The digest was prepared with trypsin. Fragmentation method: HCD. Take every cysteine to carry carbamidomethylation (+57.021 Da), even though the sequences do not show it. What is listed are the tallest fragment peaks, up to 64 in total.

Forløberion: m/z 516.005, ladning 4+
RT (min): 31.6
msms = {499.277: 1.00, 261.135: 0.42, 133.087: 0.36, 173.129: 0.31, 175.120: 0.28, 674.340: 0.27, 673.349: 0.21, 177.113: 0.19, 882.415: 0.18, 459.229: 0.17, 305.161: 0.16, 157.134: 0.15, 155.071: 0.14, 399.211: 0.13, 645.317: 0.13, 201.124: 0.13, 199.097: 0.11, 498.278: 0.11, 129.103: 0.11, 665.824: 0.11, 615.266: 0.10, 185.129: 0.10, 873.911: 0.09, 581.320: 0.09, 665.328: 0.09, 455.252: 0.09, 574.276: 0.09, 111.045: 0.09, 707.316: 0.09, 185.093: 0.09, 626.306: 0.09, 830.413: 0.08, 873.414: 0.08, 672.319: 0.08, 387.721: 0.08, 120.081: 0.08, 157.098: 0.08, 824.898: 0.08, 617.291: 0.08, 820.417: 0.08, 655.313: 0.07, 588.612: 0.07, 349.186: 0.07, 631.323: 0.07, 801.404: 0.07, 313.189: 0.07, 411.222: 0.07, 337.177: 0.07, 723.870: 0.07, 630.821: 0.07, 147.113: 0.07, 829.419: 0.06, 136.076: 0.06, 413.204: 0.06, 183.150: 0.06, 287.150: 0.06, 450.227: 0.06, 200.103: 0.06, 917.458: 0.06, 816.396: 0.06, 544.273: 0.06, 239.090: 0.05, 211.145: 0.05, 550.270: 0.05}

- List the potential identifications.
  PSLDSDVSLEEDRESARR (99%)

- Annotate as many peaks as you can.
  y1	175.120
y6^2+	387.721
y9^2+	574.276
y10^2+	630.821
y11^2+	674.340
y12^2+	723.870
y14^2+	824.898
y14^3+	550.270
y15^2+	882.415
y15^3+	588.612
y16^3+	626.306
y17^3+	655.313
b2	185.093
b4	413.204
b6	615.266
y11-H2O^2+	665.328
y11-NH3^2+	665.824
y15-H2O^2+	873.414
a2	157.098
y10^2+ 13C	631.323
y15-H2O^2+ 13C	873.911

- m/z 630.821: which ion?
  m/z 630.821 is labelled y10^2+, which refers to the last 10 residues (LEEDRESARR), charge 2+.

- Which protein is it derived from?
  Voltage-dependent L-type calcium channel subunit beta-3 (CACNB3, P54284), residues 25 to 42.

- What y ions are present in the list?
  y1, y6, y9, y10, y11, y12, y14, y15, y16 and y17.

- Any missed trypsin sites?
  Missed cleavage count: 2; located after R13 and R17.